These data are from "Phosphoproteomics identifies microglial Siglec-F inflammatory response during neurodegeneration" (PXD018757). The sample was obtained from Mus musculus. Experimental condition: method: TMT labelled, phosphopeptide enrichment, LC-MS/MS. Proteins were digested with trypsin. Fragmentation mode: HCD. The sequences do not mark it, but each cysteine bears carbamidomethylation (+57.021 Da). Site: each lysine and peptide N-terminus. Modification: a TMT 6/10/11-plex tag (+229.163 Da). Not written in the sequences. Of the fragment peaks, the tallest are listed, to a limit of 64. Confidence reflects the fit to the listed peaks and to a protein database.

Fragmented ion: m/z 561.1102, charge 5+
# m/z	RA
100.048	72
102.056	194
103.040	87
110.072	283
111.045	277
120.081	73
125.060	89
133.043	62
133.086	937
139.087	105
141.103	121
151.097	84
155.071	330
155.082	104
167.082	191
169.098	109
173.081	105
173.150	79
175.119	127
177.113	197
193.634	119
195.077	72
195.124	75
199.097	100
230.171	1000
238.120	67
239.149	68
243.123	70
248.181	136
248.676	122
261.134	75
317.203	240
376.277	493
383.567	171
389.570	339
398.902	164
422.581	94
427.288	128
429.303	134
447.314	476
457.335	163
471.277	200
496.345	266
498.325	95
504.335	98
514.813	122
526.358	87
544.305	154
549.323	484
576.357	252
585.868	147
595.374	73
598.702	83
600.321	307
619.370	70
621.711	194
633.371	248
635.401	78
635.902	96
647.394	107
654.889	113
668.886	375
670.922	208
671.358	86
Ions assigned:
- 376.28: y1
- 447.31: y2
- 576.36: y3
- 647.39: y4
- 317.20: b1
- 471.28: b3
- 600.32: b4
- 671.36: b5
- 514.81: b6^2+
- 429.30: y2-H2O
- 585.87: y7-H3PO4^2+
- 635.40: y8-H3PO4^2+
- 670.92: y9-H3PO4^2+
- 549.32: b7-H3PO4^2+
- 633.37: b9-H3PO4^2+
- 668.89: b10-H3PO4^2+
- 102.06: imm(E)
- 230.17: cleaved tag
- 635.90: y8-H3PO4^2+ isotope
Best hit: SPGEAKS[Phospho]PAAVKS[Phospho]PAEAK
Conf.: 99%
Also possible: none in contention
Modified residues: phosphorylation on S7 and phosphorylation on S13 | Formula: C106[13C]16H207N25[15N]4O40P2 | Precursor mass error: +7.0 ppm | Matched intensity: 44% | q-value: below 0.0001 | Protein: Neurofilament heavy polypeptide (Nefh, P19246) | Observed mass: 2800.515 Da | Stretches of unproven order: P2-G3, S7-P14